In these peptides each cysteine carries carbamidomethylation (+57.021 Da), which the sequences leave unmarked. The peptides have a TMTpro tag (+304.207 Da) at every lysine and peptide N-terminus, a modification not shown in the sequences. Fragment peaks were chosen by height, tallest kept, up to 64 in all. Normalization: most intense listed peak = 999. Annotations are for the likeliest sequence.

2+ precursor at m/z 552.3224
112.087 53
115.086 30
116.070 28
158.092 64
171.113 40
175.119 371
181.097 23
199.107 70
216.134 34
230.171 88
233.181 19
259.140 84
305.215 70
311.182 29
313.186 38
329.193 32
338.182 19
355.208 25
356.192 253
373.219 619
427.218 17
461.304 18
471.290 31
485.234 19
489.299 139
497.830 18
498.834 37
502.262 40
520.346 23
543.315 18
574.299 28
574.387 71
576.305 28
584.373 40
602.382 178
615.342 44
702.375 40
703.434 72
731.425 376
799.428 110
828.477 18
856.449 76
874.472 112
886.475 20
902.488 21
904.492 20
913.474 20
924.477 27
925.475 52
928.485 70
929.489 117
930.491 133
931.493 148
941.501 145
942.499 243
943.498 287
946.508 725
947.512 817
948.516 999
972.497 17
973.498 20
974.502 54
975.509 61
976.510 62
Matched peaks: 175.12 y1+; 373.22 y3+; 502.26 y4+; 615.34 y5+; 702.38 y6+; 489.30 b2+; 602.38 b3+; 731.43 b4+; 828.48 b5+; 158.09 y1-NH3+; 259.14 y2-NH3+; 355.21 y3-H2O+; 356.19 y3-NH3+; 485.23 y4-NH3+; 471.29 b2-H2O+; 584.37 b3-H2O+; 461.30 a2+; 574.39 a3+; 703.43 a4+; 543.32 precursor-H2O++; 427.22 internal SLEP; 112.09 Imm-R-NH3; 305.22 intact tag
Plausible peptides: {"PSLEPTR": "99%"}
Chemical formula: C42[13C]7H83N11[15N]2O15
Matched intensity: 35%
Cleavages seen: 6 of 6
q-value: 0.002
Protein's organism: Homo sapiens
Measured neutral mass: 1102.630 Da
Order not fixed by the main ion series: none

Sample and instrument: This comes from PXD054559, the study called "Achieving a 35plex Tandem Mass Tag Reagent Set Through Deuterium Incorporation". Sample species: Homo sapiens. Experimental condition: material: cells. Cleaved with trypsin. Method used for fragmentation: HCD.